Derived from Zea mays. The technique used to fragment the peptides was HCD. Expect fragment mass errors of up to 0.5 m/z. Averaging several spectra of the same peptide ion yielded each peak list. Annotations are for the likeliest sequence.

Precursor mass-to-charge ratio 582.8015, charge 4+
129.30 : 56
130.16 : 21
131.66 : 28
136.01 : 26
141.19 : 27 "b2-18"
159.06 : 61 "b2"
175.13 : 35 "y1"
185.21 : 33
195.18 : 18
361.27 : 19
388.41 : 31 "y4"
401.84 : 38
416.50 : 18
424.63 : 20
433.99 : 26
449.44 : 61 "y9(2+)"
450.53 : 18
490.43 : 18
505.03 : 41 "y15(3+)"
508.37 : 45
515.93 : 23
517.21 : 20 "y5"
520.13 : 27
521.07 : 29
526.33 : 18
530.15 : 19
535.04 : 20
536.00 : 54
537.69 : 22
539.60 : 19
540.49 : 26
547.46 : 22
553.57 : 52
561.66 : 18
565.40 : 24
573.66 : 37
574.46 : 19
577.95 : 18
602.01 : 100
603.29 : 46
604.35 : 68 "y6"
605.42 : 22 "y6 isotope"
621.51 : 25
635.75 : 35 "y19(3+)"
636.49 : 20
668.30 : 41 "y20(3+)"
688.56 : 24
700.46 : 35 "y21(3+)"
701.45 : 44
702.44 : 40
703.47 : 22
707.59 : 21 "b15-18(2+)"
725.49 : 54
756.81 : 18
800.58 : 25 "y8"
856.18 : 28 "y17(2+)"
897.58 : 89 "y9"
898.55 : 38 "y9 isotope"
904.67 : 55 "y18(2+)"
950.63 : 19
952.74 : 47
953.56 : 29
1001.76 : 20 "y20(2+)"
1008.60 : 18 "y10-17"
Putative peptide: SAAPPPPPTAAAHHQPPVSEAAAR - near certain
Modified residues: none
Formula: C102H158N32O31
Calculated mass: 2327.1771 Da
Order not fixed by the main ion series: S1-A2, P8-T9, A10-Q15, P17-V18